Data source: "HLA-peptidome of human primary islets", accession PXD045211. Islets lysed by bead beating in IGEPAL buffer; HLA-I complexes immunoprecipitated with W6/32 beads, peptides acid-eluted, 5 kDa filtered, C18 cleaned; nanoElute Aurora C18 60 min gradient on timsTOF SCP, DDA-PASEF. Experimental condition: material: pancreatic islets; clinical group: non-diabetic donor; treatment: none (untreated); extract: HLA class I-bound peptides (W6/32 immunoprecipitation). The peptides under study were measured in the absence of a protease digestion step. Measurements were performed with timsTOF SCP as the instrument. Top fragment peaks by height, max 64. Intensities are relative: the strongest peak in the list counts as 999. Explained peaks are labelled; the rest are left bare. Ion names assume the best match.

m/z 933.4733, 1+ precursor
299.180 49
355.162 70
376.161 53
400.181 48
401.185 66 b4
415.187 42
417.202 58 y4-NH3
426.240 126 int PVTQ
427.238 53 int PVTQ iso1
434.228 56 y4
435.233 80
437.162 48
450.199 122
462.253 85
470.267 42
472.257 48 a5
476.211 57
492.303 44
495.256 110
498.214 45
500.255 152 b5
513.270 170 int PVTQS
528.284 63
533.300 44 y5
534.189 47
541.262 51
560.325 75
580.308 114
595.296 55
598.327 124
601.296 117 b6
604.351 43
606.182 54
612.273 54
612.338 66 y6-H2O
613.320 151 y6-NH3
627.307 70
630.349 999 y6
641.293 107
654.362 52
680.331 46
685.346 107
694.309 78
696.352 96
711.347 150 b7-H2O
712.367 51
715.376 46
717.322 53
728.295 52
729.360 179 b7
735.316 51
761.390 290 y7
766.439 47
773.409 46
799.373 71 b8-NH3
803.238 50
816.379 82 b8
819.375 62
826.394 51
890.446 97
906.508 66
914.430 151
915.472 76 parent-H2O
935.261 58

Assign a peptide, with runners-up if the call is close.
* TAMPVTQSV, probability 99%

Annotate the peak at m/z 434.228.
At m/z 434.228 the ion is y4, which denotes the last 4 residues (TQSV), charge 1+.

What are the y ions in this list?
y4, y5, y6 and y7.

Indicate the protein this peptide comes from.
Vascular endothelial zinc finger 1 (VEZF1, Q14119), residues 155 to 163.